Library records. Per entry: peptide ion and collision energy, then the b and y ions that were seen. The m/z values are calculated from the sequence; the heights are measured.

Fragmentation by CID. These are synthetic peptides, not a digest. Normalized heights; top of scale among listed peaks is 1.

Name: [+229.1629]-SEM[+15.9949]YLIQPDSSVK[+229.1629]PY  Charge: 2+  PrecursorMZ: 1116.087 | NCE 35
```text
446.245,"0.12" [b(2)]
593.280,"0.04" [b(3)]
636.392,"0.12" [y(3)]
735.460,"0.04" [y(4)]
756.344,"0.12" [b(4)]
822.492,"0.08" [y(5)]
869.428,"0.33" [b(5)]
909.524,"0.67" [y(6)]
977.024,"1.00" [b(13)++]
982.512,"0.58" [b(6)]
1024.551,"0.04" [y(7)]
1025.550,"0.08" [b(14)++]
1121.604,"0.38" [y(8)]
1249.663,"0.38" [y(9)]
1322.650,"0.33" [b(9)]
1362.747,"0.25" [y(10)]
1475.831,"0.08" [y(11)]
1595.782,"0.08" [b(12)]
1638.894,"0.04" [y(12)]
```

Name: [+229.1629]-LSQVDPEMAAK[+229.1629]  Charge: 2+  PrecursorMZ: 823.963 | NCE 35
```text
343.254,"0.06" [b(1)]
376.276,"0.08" [y(1)]
430.286,"0.04" [b(2)]
447.313,"0.06" [y(2)]
518.350,"0.05" [y(3)]
558.345,"0.10" [b(3)]
649.390,"0.08" [y(4)]
657.413,"0.12" [b(4)]
772.440,"1.00" [b(5)]
778.433,"0.02" [y(5)]
875.486,"0.93" [y(6)]
990.513,"0.10" [y(7)]
998.536,"0.05" [b(7)]
1089.581,"0.06" [y(8)]
1129.576,"0.03" [b(8)]
1200.613,"0.04" [b(9)]
1217.640,"0.02" [y(9)]
1271.650,"0.04" [b(10)]
1304.672,"0.08" [y(10)]
```

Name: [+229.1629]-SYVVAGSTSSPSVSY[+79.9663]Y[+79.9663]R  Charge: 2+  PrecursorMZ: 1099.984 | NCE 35
```text
317.202,"0.02" [b(1)]
418.149,"0.01" [y(2)]
480.266,"0.22" [b(2)]
559.701,"0.08" [y(8)++]
579.334,"0.42" [b(3)]
661.178,"0.06" [y(3)]
678.402,"0.49" [b(4)]
725.768,"0.01" [y(12)++]
748.210,"0.39" [y(4)]
749.440,"0.53" [b(5)]
806.461,"0.23" [b(6)]
847.279,"0.05" [y(5)]
893.493,"0.20" [b(7)]
934.311,"0.22" [y(6)]
994.541,"0.21" [b(8)]
1031.364,"0.52" [y(7)]
1081.573,"1.00" [b(9)]
1118.396,"0.15" [y(8)]
1168.605,"0.26" [b(10)]
1205.428,"0.24" [y(9)]
1265.657,"0.04" [b(11)]
1306.475,"0.14" [y(10)]
1352.690,"0.09" [b(12)]
1393.507,"0.08" [y(11)]
1450.529,"0.26" [y(12)]
1451.758,"0.32" [b(13)]
1521.566,"0.30" [y(13)]
1538.790,"0.02" [b(14)]
1620.634,"0.16" [y(14)]
1719.703,"0.07" [y(15)]
1781.820,"0.02" [b(15)]
1882.766,"0.03" [y(16)]
```

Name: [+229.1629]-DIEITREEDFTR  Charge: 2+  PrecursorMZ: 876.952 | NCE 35
```text
345.197,"0.07" [b(1)]
423.235,"0.40" [y(3)]
458.281,"0.02" [b(2)]
538.262,"0.09" [y(4)]
583.794,"0.05" [y(9)++]
587.324,"0.08" [b(3)]
608.325,"0.01" [b(8)++]
648.315,"0.01" [y(10)++]
665.838,"0.11" [b(9)++]
667.305,"0.07" [y(5)]
700.408,"0.03" [b(4)]
704.857,"1.00" [y(11)++]
739.372,"0.01" [b(10)++]
789.896,"0.08" [b(11)++]
796.347,"0.04" [y(6)]
801.456,"0.02" [b(5)]
957.557,"0.02" [b(6)]
1086.599,"0.05" [b(7)]
1166.580,"0.04" [y(9)]
1215.642,"0.09" [b(8)]
1330.669,"0.46" [b(9)]
1408.707,"0.02" [y(11)]
1578.785,"0.02" [b(11)]
```

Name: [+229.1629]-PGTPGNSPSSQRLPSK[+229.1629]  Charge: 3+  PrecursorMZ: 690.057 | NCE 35
```text
280.684,"0.02" [y(3)++]
376.276,"0.08" [y(1)]
384.244,"0.08" [b(2)]
415.276,"0.01" [y(5)++]
463.308,"0.04" [y(2)]
479.306,"0.02" [y(6)++]
485.292,"0.27" [b(3)]
522.822,"0.03" [y(7)++]
560.361,"0.44" [y(3)]
566.338,"0.01" [y(8)++]
614.864,"0.12" [y(9)++]
639.366,"0.03" [b(5)]
658.380,"0.08" [y(10)++]
673.445,"0.18" [y(4)]
698.363,"0.15" [b(12)++]
715.402,"0.02" [y(11)++]
743.912,"0.04" [y(12)++]
753.409,"0.08" [b(6)]
754.905,"0.08" [b(13)++]
792.439,"1.00" [y(13)++]
803.431,"0.01" [b(14)++]
829.546,"0.01" [y(5)]
840.441,"0.15" [b(7)]
842.963,"0.10" [y(14)++]
846.947,"0.04" [b(15)++]
871.473,"0.12" [y(15)++]
937.494,"0.01" [b(8)]
957.604,"0.61" [y(6)]
1024.526,"0.04" [b(9)]
1111.558,"0.02" [b(10)]
1131.668,"0.01" [y(8)]
1228.721,"0.04" [y(9)]
1239.617,"0.02" [b(11)]
1315.753,"0.01" [y(10)]
1429.796,"0.02" [y(11)]
1583.870,"0.02" [y(13)]
```

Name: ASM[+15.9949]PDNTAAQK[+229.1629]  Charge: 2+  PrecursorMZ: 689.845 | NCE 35
```text
306.112,"0.08" [b(3)]
376.276,"0.40" [y(1)]
504.334,"0.31" [y(2)]
518.192,"0.08" [b(5)]
537.293,"0.96" [y(8)++]
575.371,"0.55" [y(3)]
610.811,"0.73" [y(9)++]
632.234,"0.11" [b(6)]
646.409,"0.87" [y(4)]
654.327,"0.31" [y(10)++]
733.282,"0.09" [b(7)]
747.456,"0.21" [y(5)]
804.319,"0.12" [b(8)]
861.499,"0.12" [y(6)]
875.356,"0.11" [b(9)]
976.526,"0.04" [y(7)]
1003.415,"0.12" [b(10)]
1073.579,"1.00" [y(8)]
1220.614,"0.03" [y(9)]
```

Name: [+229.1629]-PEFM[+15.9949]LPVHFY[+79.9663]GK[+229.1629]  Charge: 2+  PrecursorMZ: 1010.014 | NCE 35
```text
376.276,"0.03" [y(1)]
456.266,"0.03" [b(2)]
603.334,"0.02" [b(3)]
676.327,"0.02" [y(3)]
750.369,"0.03" [b(4)]
823.395,"0.03" [y(4)]
863.453,"0.06" [b(5)]
960.506,"1.00" [b(6)]
1059.575,"0.03" [b(7)]
1156.575,"0.08" [y(7)]
1196.634,"0.02" [b(8)]
1269.659,"0.02" [y(8)]
1343.702,"0.01" [b(9)]
1563.763,"0.01" [y(10)]
```

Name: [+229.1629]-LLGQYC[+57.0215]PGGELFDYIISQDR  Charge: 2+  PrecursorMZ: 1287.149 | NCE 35
```text
418.204,"0.01" [y(3)]
456.338,"0.13" [b(2)]
505.237,"0.10" [y(4)]
513.360,"0.10" [b(3)]
618.321,"0.09" [y(5)]
641.418,"0.30" [b(4)]
731.405,"0.06" [y(6)]
804.482,"0.29" [b(5)]
805.396,"0.13" [y(14)++]
894.468,"1.00" [y(7)]
964.512,"0.57" [b(6)]
966.943,"0.07" [y(16)++]
1009.495,"0.12" [y(8)]
1061.565,"0.02" [b(7)]
1118.587,"0.06" [b(8)]
1156.563,"0.10" [y(9)]
1175.608,"0.05" [b(9)]
1269.647,"0.14" [y(10)]
1304.651,"0.12" [b(10)]
1398.690,"0.04" [y(11)]
1417.735,"0.09" [b(11)]
1455.711,"0.07" [y(12)]
1512.733,"0.08" [y(13)]
1564.803,"0.07" [b(12)]
1609.786,"0.65" [y(14)]
1679.830,"0.46" [b(13)]
1769.816,"0.16" [y(15)]
1842.893,"0.06" [b(14)]
1932.880,"0.10" [y(16)]
1955.977,"0.07" [b(15)]
```

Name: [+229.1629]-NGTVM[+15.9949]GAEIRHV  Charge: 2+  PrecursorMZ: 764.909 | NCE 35
```text
255.145,"0.06" [y(2)]
344.213,"0.08" [b(1)]
401.235,"0.04" [b(2)]
411.246,"0.10" [y(3)]
502.282,"0.12" [b(3)]
524.330,"0.73" [y(4)]
564.795,"0.02" [y(10)++]
593.306,"0.03" [y(11)++]
601.351,"0.12" [b(4)]
637.840,"0.75" [b(10)++]
653.373,"0.16" [y(5)]
706.369,"0.79" [b(11)++]
724.410,"1.00" [y(6)]
748.386,"0.26" [b(5)]
781.432,"0.13" [y(7)]
876.445,"0.09" [b(7)]
928.467,"0.06" [y(8)]
1005.487,"0.54" [b(8)]
1027.535,"0.04" [y(9)]
1118.571,"0.08" [b(9)]
1128.583,"0.01" [y(10)]
1185.604,"0.04" [y(11)]
1274.672,"0.05" [b(10)]
```

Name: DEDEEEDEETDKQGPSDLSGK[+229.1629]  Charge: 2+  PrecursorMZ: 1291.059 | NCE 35
```text
376.276,"0.03" [y(1)]
433.297,"0.08" [y(2)]
520.329,"0.13" [y(3)]
633.413,"0.57" [y(4)]
731.391,"0.01" [y(12)++]
748.440,"0.07" [y(5)]
835.472,"0.03" [y(6)]
932.525,"0.26" [y(7)]
974.856,"0.01" [b(17)++]
989.547,"0.41" [y(8)]
991.301,"0.04" [b(8)]
1046.990,"0.02" [y(17)++]
1103.425,"0.01" [b(20)++]
1117.605,"0.28" [y(9)]
1120.344,"0.01" [b(9)]
1221.391,"0.13" [b(10)]
1233.546,"0.18" [y(20)++]
1245.700,"0.01" [y(10)]
1464.513,"1.00" [b(12)]
1592.572,"0.20" [b(13)]
1649.593,"0.12" [b(14)]
1746.646,"0.01" [b(15)]
1833.678,"0.02" [b(16)]
1834.887,"0.02" [y(15)]
1948.705,"0.18" [b(17)]
```